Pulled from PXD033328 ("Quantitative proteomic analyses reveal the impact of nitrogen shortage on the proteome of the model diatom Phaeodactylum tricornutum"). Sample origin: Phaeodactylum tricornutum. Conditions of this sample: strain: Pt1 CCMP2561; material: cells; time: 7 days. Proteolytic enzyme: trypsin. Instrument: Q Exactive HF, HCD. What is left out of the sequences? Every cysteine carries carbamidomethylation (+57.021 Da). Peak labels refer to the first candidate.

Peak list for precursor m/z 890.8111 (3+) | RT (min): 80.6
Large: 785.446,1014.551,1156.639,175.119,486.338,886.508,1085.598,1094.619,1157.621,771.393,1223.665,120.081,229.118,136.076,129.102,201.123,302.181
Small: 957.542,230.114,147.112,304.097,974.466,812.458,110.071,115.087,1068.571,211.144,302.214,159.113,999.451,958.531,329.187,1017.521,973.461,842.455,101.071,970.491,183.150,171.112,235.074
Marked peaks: y1 = 175.119 | y4 = 486.338 | y7 = 785.446 | y8 = 886.508 | y9 = 957.542 | y10 = 1014.551 | y11 = 1085.598 | y12 = 1156.639 | b2 = 229.118 | b7 = 771.393 | b10 = 1094.619 | y11-NH3 = 1068.571 | a2 = 201.123 | int. VA = 171.112 | int. PL-CO = 183.150 | int. PL = 211.144 | int. GAT = 230.114 | int. SM[+15.9949] = 235.074
Peptide matches:
  LDVDTARPLLSM[+15.9949]SVAAGATPSDLVVR - fairly high, 90%
Molecular formula: C114H196N32O39S
Precursor error: +2.1 ppm
Backbone bonds with an ion: 11 of 25
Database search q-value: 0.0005
Measured neutral mass: 2669.411 Da
Stretches of unproven order: L1-D2, V3-R7, P8-L10, S11-V14, P20-D22, L23-V25